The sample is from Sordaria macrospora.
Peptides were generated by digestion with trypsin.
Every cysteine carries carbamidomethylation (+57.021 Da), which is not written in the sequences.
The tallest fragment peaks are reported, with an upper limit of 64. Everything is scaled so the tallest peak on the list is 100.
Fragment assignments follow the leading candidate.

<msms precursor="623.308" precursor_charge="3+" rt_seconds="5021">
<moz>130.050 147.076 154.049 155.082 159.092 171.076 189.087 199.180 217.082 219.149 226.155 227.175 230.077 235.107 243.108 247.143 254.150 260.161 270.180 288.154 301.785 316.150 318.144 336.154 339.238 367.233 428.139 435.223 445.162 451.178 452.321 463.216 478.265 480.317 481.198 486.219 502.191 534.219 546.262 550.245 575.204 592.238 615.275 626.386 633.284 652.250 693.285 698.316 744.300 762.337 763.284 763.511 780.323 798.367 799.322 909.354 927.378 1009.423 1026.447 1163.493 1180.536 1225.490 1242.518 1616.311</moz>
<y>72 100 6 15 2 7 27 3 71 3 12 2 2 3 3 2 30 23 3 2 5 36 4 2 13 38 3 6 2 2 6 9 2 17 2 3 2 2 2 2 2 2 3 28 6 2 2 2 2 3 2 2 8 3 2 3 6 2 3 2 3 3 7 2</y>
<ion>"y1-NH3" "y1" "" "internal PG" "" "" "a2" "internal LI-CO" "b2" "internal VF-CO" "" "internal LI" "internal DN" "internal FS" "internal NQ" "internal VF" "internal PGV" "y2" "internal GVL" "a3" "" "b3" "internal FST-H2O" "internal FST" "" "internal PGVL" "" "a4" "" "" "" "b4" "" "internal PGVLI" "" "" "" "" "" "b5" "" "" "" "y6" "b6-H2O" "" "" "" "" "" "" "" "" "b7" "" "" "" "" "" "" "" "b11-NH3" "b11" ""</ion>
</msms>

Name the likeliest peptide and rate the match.
SEVFSTFSDNQPGVLIQ
Conf.: 0.99